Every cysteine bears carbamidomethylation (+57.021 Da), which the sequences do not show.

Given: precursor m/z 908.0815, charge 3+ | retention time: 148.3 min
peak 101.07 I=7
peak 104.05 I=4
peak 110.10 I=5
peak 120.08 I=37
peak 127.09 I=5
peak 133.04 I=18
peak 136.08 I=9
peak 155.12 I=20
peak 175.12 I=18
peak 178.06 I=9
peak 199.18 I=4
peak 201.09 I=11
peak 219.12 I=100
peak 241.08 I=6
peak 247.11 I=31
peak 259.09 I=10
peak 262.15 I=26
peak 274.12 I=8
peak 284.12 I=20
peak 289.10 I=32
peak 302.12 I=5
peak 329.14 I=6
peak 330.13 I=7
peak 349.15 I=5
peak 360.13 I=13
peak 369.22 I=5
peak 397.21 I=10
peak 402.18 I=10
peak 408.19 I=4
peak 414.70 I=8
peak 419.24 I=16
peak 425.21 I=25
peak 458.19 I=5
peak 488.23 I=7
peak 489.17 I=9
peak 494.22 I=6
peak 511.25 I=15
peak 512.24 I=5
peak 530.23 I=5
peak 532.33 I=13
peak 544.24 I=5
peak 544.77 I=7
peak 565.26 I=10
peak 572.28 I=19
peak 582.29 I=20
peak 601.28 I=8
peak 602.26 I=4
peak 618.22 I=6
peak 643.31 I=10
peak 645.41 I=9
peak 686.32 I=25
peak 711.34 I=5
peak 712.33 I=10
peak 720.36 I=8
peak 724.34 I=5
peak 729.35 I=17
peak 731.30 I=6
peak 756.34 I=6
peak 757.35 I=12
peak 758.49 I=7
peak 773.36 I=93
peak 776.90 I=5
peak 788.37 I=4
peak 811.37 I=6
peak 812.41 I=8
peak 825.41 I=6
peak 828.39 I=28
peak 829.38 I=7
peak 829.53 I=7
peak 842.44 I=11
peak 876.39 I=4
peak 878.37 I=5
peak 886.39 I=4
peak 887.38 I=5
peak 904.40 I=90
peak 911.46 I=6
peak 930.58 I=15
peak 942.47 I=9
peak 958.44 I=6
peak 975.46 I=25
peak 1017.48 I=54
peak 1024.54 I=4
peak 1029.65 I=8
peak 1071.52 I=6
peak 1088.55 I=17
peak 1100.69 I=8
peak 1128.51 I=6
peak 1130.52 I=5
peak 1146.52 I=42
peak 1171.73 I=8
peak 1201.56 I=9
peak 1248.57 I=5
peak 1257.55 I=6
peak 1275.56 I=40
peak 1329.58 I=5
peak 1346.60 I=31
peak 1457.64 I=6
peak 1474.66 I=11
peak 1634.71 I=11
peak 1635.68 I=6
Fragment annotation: 175.12 = y1 +R, 262.15 = y2 +S, 425.21 = y3 +Y, 572.28 = y4 +F, 686.32 = y5 +N, 773.36 = y6 +S, 904.40 = y7 +M, 1017.48 = y8 +L, 1146.52 = y9 +E, 1275.56 = y10 +E, 1346.60 = y11 +A, 1474.66 = y12 +Q, 247.11 = b2 +M(+15.99)V, 530.23 = b5 +PAD, 643.31 = b6 +L, 757.35 = b7 +N, 828.39 = b8 +A, 975.46 = b9 +F, 1088.55 = b10 +L, 1248.57 = b11 +C, 408.19 = y3-NH3, 887.38 = y7-NH3, 1128.51 = y9-H2O, 1257.55 = y10-H2O, 1329.58 = y11-NH3, 1457.64 = y12-NH3, 811.37 = b8-NH3, 911.46 = b9-CH4SO, 958.44 = b9-NH3, 1024.54 = b10-CH4SO, 1071.52 = b10-NH3, 219.12 = a2, 201.09 = internal AE, 241.08 = internal EE-H2O, 259.09 = internal EE, 274.12 = internal LC, 284.12 = internal PAD, 289.10 = internal CQ, 329.14 = internal QAE, 330.13 = internal AEE, 349.15 = internal SNF, 360.13 = internal CQA, 397.21 = internal PADL, 458.19 = internal QAEE, 489.17 = internal CQAE, 511.25 = internal PADLN, 582.29 = internal PADLNA, 101.07 = immonium Q, 104.05 = immonium M, 120.08 = immonium F, 133.04 = immonium C(cam), 136.08 = immonium Y
Possible identities:
  M(+15.99)VPADLNAFLCQAEELMSNFYSR, probability 0.99
Calculated mass: 2721.2237 Da | Backbone bonds with an ion: 19 of 22 | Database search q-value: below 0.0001 | Source protein: Trehalase (Treh, Q9JLT2) | Taxon: Mus musculus
Likely also present: LHTYLAGDAPTLADLAAVTALLLPFR/3 at m/z 908.51, with 419.24 = y3, 532.33 = y4, 645.41 = y5, 758.49 = y6, 829.53 = y7, 942.47 = b9, 1029.65 = y9

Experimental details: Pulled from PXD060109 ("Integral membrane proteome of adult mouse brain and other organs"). The sample is from Mus musculus. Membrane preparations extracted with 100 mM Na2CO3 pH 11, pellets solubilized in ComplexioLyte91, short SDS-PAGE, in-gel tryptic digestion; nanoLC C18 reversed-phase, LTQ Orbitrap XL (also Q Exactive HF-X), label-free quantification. Recorded for this sample: genotype: wild type; material: intestine; extract: integral membrane fraction (carbonate-extracted); time: adult. Peptides were generated by digestion with trypsin.